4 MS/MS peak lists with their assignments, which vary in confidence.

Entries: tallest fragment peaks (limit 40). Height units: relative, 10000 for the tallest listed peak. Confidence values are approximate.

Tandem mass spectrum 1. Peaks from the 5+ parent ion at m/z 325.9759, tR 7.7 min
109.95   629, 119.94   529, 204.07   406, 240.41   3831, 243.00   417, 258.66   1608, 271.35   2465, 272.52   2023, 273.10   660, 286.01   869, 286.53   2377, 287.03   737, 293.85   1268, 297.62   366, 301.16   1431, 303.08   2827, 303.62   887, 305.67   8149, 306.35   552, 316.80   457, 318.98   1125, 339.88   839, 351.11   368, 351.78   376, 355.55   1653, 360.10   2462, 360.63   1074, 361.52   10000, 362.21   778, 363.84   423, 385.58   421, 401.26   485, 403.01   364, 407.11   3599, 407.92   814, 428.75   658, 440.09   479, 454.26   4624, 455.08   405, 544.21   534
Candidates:
#1 IRHHPEHFSGRPR | 0.99
Calculated mass: 1624.8447 Da
Peak identities:
ion	m/z
y6^2	360.63
y7^3	286.53
b7^2	454.26
b7^3	303.62

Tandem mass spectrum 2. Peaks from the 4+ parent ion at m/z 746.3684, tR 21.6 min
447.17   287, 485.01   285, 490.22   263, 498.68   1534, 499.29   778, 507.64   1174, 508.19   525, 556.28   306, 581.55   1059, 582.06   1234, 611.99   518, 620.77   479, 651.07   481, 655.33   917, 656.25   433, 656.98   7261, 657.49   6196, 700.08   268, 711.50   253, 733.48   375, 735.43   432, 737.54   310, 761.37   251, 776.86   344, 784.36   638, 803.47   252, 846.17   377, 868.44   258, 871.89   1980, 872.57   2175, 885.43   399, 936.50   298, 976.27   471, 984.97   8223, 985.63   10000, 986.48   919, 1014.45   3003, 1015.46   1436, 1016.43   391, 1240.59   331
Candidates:
#1 TSLAQHFTAGPGRASGVTCLYFVEEGQR | 0.60
Peak identities:
ion	m/z
y17^2	936.50
y18^2	984.97
y18^3	656.98
b10	1014.45
b10^2	507.64
b11^2	556.28
b8-H2O	868.44
b10 iso1	1015.46

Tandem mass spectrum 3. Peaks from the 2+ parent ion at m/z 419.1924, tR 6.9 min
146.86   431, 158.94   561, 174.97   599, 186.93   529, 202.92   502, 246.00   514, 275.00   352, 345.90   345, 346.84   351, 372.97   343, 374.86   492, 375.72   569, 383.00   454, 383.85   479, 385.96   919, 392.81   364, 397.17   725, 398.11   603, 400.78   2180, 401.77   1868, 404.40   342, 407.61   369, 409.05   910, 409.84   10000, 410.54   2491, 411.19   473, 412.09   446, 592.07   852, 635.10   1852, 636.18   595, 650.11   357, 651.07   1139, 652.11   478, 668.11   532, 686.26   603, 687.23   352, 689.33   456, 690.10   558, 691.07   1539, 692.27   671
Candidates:
#1 SDSFPER | 0.70
Peak identities:
ion	m/z
y3	400.78
y5	635.10
b2	202.92
y3-H2O	383.00
a4	409.05
p-H2O^2	409.84
y5 iso1	636.18

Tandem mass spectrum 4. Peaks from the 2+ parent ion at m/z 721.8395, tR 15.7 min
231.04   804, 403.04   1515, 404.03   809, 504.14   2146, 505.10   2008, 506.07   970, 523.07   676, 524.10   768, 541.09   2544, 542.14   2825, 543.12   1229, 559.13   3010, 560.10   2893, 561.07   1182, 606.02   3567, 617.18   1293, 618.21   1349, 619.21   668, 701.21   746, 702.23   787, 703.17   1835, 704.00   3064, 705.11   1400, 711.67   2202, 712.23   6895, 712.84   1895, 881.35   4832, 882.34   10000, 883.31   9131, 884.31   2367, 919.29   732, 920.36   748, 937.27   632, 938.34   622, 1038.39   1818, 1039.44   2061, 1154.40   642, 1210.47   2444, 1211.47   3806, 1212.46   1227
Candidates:
#1 ECGKSFSSGSALNR | 0.75
Peak identities:
ion	m/z
y6	617.18
y7	704.00
y12	1210.47
y12^2	606.02
b12	1154.40
y5-H2O	542.14
y9-H2O	920.36
y10-H2O^2	504.14
y5-H2O iso1	543.12
y7 iso1	705.11

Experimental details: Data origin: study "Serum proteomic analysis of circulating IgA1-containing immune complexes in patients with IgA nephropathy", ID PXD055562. This one is from Homo sapiens. The digesting enzyme was trypsin. Which instrument? LTQ Orbitrap Velos. Fragments were measured at unit resolution, so match them within 0.5 m/z.